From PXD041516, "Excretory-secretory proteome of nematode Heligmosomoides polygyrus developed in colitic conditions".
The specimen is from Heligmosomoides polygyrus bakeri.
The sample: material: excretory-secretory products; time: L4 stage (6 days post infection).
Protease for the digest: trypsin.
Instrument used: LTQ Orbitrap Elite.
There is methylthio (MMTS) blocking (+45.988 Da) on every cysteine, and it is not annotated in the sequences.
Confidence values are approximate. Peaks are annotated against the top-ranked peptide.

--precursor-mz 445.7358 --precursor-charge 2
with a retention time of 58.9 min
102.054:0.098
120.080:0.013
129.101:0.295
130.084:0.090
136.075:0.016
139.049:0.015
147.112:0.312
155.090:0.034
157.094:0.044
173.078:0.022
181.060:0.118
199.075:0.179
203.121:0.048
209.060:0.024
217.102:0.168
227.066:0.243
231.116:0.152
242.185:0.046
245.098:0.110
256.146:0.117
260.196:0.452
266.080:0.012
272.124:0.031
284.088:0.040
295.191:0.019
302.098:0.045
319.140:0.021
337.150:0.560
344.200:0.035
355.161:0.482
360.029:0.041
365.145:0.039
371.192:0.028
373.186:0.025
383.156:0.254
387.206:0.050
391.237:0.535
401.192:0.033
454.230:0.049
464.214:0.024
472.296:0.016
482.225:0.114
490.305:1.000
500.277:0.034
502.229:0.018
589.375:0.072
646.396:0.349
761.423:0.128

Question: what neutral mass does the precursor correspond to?
The value is 889.457 Da, the product of (m/z − 1.00728) and 2.

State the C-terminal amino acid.
Lysine [K].

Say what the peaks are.
y_1 147.112 | y_2 260.196 | y_3 391.237 | y_4 490.305 | y_5 589.375 | y_5(2+) 295.191 | y_6 646.396 | y_7 761.423 | b_3 302.098 | y_1-H2O 129.101 | y_1-NH3 130.084 | y_2-H2O 242.185 | y_4-H2O 472.296 | b_2-H2O 227.066 | b_3-H2O 284.088 | b_4-H2O 383.156 | b_5-H2O 482.225 | a_1 102.054 | internal VM-CO 203.121 | internal VM 231.116 | internal DGV 272.124 | internal VML 344.200 | internal DGVV 371.192 | internal GVVM 387.206

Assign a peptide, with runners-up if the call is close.
EDGVVMLK 99%

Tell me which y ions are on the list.
y1, y2, y3, y4, y5, y6 and y7.

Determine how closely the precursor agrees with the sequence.
The m/z calculates to 445.7362, so the error is -1.0 ppm.

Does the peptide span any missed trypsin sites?
The peptide contains none.